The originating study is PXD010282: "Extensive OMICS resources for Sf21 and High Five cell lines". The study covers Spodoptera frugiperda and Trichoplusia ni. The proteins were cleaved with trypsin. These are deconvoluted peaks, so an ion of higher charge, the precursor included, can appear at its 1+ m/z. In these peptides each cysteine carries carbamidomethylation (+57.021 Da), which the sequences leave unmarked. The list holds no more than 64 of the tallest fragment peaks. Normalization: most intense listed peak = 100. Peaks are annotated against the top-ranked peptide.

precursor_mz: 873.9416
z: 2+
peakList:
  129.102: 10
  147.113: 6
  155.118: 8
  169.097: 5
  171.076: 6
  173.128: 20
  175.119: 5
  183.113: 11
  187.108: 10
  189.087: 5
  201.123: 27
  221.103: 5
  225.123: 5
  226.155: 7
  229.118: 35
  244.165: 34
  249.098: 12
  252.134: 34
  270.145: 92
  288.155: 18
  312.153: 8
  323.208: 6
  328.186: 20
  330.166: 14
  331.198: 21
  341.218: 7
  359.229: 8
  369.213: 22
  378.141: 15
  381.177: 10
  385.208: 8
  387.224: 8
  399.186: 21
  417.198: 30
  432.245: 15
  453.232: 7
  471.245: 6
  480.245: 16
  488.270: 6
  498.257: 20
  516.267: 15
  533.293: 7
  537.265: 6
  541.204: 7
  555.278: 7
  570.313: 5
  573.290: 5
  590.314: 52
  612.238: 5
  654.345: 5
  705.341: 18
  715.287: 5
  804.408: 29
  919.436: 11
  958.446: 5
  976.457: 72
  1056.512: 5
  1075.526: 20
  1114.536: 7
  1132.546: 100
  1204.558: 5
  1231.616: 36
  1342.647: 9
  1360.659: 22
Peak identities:
147.113 → y1 +K
244.165 → y2 +P
331.198 → y3 +S
432.245 → y4 +T
533.293 → y5 +T
590.314 → y6 +G
705.341 → y7 +D
804.408 → y8 +V
919.436 → y9 +D
976.457 → y10 +G
1075.526 → y11 +V
1132.546 → y12 +G
1231.616 → y13 +V
1360.659 → y14 +E
187.108 → b2 +VS
288.155 → b3 +T
387.224 → b4 +V
516.267 → b5 +E
129.102 → y1-H2O
226.155 → y2-H2O
573.290 → y6-NH3
958.446 → y10-H2O
1114.536 → y12-H2O
1342.647 → y14-H2O
169.097 → b2-H2O
270.145 → b3-H2O
369.213 → b4-H2O
498.257 → b5-H2O
654.345 → b7-H2O
359.229 → a4
488.270 → a5
171.076 → int(ST-H2O)
173.128 → int(TV-CO)
183.113 → int(TV-H2O)
189.087 → int(ST)
201.123 → int(TV)
229.118 → int(VE)
312.153 → int(TVE-H2O)
328.186 → int(VEV)
330.166 → int(TVE)
385.208 → int(VEVG)
417.198 → int(STVE)
Candidate: VSTVEVGVGDVDGTTSPK
ID confidence: very strong
Modified residues: none
Molecular formula: C73H123N19O30
Error: +0.2 ppm
Bond coverage: 16 of 17
Residues whose order the peaks leave open: V1-S2